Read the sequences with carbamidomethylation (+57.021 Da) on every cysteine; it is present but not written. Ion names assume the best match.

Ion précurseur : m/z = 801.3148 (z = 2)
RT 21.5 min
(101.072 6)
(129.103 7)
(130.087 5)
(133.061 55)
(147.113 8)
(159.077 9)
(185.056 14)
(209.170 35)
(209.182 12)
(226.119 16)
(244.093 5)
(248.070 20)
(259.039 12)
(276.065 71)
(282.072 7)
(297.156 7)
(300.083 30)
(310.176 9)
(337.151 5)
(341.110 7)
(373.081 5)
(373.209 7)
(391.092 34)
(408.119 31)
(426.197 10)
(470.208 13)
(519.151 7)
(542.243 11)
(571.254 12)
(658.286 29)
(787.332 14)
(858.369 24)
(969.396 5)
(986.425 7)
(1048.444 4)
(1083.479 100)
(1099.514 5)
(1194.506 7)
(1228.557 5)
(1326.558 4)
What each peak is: y1 at 147.11 | y2 at 310.18 | y3 at 470.21 | y4 at 571.25 | y5 at 658.29 | y6 at 787.33 | y7 at 858.37 | y8 at 986.43 | y9 at 1083.48 | y9++ at 542.24 | y11 at 1326.56 | b2 at 276.07 | b3 at 391.09 | b4 at 519.15 | y1-H2O at 129.10 | y1-NH3 at 130.09 | y8-NH3 at 969.40 | y10-NH3 at 1194.51 | b3-H2O at 373.08 | a2 at 248.07 | QP internal at 226.12 | DQ internal at 244.09 | PQA internal at 297.16 | PQAE internal at 426.20 | imm. Q at 101.07
Best hit: DCDQPQAESTCYK
Match probability: 99%
Mods: only the fixed ones | Elemental formula: C63H96N18O27S2 | Mass error: +1.0 ppm | Cleavages seen: 11 of 12 | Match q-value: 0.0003 | Residues the ladder does not order: D1-C2

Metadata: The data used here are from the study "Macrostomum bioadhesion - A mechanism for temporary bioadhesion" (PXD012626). Sample species: Macrostomum lignano. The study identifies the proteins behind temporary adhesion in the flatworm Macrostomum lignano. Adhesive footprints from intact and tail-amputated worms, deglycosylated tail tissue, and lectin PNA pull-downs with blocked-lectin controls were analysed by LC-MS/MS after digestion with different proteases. Sample conditions: strain: DV1; material: tail tissue; extract: deglycosylated. Proteins were digested with trypsin. Acquisition: HCD on Q Exactive.